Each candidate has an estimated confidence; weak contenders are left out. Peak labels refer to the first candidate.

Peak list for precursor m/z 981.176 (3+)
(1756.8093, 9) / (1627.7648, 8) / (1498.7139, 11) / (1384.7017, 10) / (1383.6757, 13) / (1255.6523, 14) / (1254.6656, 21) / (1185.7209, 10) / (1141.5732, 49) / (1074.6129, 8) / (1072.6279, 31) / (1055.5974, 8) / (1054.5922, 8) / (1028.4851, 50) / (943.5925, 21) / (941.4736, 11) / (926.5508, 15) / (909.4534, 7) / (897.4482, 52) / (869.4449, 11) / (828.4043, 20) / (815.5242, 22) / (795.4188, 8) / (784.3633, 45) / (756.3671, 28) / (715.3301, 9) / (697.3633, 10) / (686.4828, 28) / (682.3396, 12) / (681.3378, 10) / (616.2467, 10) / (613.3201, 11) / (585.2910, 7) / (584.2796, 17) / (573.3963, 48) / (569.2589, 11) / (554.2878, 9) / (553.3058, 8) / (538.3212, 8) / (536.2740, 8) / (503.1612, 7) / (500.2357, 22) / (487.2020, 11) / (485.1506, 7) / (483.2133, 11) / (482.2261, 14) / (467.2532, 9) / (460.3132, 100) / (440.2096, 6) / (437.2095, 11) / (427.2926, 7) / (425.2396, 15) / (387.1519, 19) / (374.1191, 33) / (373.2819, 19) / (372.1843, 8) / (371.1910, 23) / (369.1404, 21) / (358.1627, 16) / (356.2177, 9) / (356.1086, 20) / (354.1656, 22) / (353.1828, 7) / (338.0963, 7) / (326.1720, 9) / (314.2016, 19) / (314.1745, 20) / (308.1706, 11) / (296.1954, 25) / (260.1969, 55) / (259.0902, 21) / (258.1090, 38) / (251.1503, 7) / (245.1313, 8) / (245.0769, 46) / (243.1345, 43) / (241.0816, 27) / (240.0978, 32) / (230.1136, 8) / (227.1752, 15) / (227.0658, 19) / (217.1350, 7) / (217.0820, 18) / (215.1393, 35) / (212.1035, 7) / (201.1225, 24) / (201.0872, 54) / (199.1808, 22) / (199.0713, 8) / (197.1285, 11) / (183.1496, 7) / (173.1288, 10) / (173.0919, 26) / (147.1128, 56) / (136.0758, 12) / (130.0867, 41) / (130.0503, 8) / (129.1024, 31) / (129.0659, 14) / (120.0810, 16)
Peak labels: 147.11: y1; 260.20: y2; 373.28: y3; 460.31: y4; 573.40: y5; 686.48: y6; 815.52: y7; 943.59: y8; 1072.63: y9; 1185.72: y10; 201.09: b2; 314.17: b3; 784.36: b7; 897.45: b8; 1028.49: b9; 1141.57: b10; 1254.67: b11; 1498.71: b13; 1627.76: b14; 1756.81: b15; 129.10: y1-H2O; 130.09: y1-NH3; 926.55: y8-NH3; 1055.60: y9-NH3; 173.09: a2; 756.37: a7; 173.13: internal-IS-CO; 199.18: internal-LL-CO; 201.12: internal-IS; 215.14: internal-EI-CO; 217.08: internal-ED-CO; 217.14: internal-IM-CO; 227.07: internal-ED-H2O; 227.18: internal-LL; 230.11: internal-EQ-CO; 240.10: internal-EQ-H2O; 241.08: internal-EE-H2O; 243.13: internal-EI; 245.08: internal-ED; 245.13: internal-IM; 251.15: internal-HI; 258.11: internal-EQ; 259.09: internal-EE; 308.17: internal-GHI; 353.18: internal-LEQ-H2O; 356.11: internal-EDE-H2O; 356.22: internal-LLE; 358.16: internal-LED; 369.14: internal-EQE-H2O; 371.19: internal-LEQ; 374.12: internal-EDE; 387.15: internal-EQE; 427.29: internal-IISL; 487.20: internal-LEDE; 500.24: internal-ELEQ; 503.16: internal-EDEE; 120.08: imm. F
Interpretation: AEIFEGHIMLLEDEELEQEIISLIK
Confidence: near certain, 99%
Modifications: none
Molecular formula: C132H213N29O44S
Share of listed intensity explained: 76%
Cleavages seen: 19 of 24
From protein: Phosphoenolpyruvate-protein phosphotransferase (ptsI, B4EZR7)
Position in protein: 70-94
Order not shown by the fragments: A1-E2, F4-H7, E12-D13

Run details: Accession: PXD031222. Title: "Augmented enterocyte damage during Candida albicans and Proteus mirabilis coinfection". Species in the dataset: Candida albicans and Proteus mirabilis HI4320. Experimental condition: strain: HI4320; medium: KBM cell culture medium; treatment: none (unconditioned medium); time: 5 h. The protease here was trypsin. MS used: Q Exactive HF.